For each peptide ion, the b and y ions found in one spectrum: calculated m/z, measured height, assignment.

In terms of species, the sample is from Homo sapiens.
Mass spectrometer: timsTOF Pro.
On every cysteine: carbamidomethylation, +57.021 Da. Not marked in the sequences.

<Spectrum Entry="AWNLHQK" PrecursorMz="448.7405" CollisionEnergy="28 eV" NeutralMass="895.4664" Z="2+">
<mz>372.167 412.230 525.314 639.357 825.437</mz>
<i>100 85 93 52 64</i>
<label>"b(3)" "y(3)" "y(4)" "y(5)" "y(6)"</label>
</Spectrum>

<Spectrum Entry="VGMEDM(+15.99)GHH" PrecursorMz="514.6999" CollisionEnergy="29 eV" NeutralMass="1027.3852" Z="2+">
<mz>532.207 612.219 741.262 873.323 929.324</mz>
<i>72 44 100 70 53</i>
<label>"b(5)" "y(5)" "y(6)" "b(8)" "y(8)"</label>
</Spectrum>

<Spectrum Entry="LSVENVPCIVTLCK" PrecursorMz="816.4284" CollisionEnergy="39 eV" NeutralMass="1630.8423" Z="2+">
<mz>201.123 307.143 420.228 429.234 521.275 543.277 620.344 642.346 733.428 893.458 990.511 1012.513 1089.579 1203.622 1212.629 1332.665 1431.733</mz>
<i>49 33 77 33 53 58 39 44 32 40 100 32 85 38 33 28 61</i>
<label>"b(2)" "y(2)" "y(3)" "b(4)" "y(4)" "b(5)" "y(5)" "b(6)" "y(6)" "y(7)" "y(8)" "b(9)" "y(9)" "y(10)" "b(11)" "y(11)" "y(12)"</label>
</Spectrum>

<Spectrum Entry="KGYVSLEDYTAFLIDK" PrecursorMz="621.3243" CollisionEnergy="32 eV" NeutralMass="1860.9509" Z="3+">
<mz>375.224 448.255 488.308 614.298 635.376 706.413 777.414 807.461 892.441</mz>
<i>63 32 100 100 61 50 39 85 22</i>
<label>"y(3)" "b(4)" "y(4)" "b(11)^2" "y(5)" "y(6)" "b(7)" "y(7)" "b(8)"</label>
</Spectrum>

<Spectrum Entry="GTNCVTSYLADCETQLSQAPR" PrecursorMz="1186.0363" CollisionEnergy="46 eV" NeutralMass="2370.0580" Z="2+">
<mz>272.172 343.209 532.218 558.299 633.266 799.442 883.361 900.490 996.445 1189.563 1304.590</mz>
<i>86 56 51 95 44 100 30 52 33 50 62</i>
<label>"y(2)" "y(3)" "b(5)" "y(5)" "b(6)" "y(7)" "b(8)" "y(8)" "b(9)" "y(10)" "y(11)"</label>
</Spectrum>